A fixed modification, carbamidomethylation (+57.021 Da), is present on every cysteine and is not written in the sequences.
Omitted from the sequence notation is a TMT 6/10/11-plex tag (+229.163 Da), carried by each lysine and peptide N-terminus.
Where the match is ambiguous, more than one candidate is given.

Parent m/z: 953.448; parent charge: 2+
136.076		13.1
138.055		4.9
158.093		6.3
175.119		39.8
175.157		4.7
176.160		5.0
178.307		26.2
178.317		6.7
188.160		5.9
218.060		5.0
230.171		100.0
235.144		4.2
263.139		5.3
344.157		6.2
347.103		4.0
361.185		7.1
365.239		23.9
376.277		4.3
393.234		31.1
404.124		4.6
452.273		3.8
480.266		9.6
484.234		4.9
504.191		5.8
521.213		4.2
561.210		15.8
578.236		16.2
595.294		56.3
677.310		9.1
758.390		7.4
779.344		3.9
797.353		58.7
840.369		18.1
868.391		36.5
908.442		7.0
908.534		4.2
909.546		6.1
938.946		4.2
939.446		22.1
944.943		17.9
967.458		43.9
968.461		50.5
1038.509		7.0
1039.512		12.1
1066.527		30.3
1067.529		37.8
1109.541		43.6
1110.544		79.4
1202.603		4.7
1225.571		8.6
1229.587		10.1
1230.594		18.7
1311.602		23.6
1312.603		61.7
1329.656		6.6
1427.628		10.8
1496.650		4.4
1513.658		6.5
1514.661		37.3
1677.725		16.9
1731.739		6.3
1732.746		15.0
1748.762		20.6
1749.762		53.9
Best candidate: YSN[Deamidated]SDAVVYVGCGER
P(correct): 99%
Lower-ranked matches: none found
Mods: deamidation on N3 | Chemical formula: C78[13C]4H125N20[15N]O29S | Explained intensity: 60% | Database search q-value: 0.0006 | Precursor neutral mass: 1904.881 Da | Order not fixed by the main ion series: S4-D5, G13-E14
Annotated peaks: {"136.08": "immonium Y", "158.09": "y1-NH3+", "175.12": "y1+", "218.06": "int(GC)", "230.17": "cleaved tag", "235.14": "int(VY-CO)", "263.14": "int(VY)", "344.16": "y3-NH3+", "347.10": "int(CGE)", "361.19": "y3+", "365.24": "a1+", "393.23": "b1+", "404.12": "int(GCGE)", "452.27": "a2+", "480.27": "b2+", "504.19": "y4-NH3+", "521.21": "y4+", "561.21": "y5-NH3+", "578.24": "y5+", "595.29": "b3+", "677.31": "y6+", "779.34": "b5-H2O+", "797.35": "b5+", "840.37": "y7+", "868.39": "b6+", "967.46": "b7+", "968.46": "b7+ iso1", "1038.51": "y9+", "1066.53": "b8+", "1067.53": "b8+ iso1", "1109.54": "y10+", "1229.59": "b9+", "1311.60": "y12+", "1513.66": "y14+"}

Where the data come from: Taxonomy: Arabidopsis thaliana. Digestion of the proteins employed trypsin. For these measurements the instrument was Orbitrap Fusion Lumos and fragmentation was done by HCD.